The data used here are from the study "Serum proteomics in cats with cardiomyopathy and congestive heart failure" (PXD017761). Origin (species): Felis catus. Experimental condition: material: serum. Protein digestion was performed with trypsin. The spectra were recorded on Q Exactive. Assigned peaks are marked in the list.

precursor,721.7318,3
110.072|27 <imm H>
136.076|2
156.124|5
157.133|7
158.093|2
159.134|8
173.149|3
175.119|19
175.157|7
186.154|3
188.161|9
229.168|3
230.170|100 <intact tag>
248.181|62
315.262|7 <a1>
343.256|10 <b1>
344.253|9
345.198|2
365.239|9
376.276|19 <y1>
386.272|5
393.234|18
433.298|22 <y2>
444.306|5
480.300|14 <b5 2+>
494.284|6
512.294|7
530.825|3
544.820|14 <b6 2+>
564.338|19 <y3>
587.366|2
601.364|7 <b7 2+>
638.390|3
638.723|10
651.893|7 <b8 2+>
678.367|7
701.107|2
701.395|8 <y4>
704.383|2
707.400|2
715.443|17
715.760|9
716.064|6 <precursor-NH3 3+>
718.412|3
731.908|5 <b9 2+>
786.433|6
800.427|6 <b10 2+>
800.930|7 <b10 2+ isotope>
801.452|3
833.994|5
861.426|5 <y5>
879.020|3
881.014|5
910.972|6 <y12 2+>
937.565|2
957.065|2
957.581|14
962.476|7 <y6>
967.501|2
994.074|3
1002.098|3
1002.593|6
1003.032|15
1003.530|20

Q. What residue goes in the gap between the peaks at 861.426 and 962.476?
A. The gap equals 101.050 and corresponds to threonine (T), which has a residue mass of 101.048.

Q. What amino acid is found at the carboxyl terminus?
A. Residue: lysine (K).

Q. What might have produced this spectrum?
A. (tmt)-ISGK(tmt)DEITC(cam)HMGK(tmt), 0.99

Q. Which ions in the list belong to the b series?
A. b1, b5, b6, b7, b8, b9 and b10.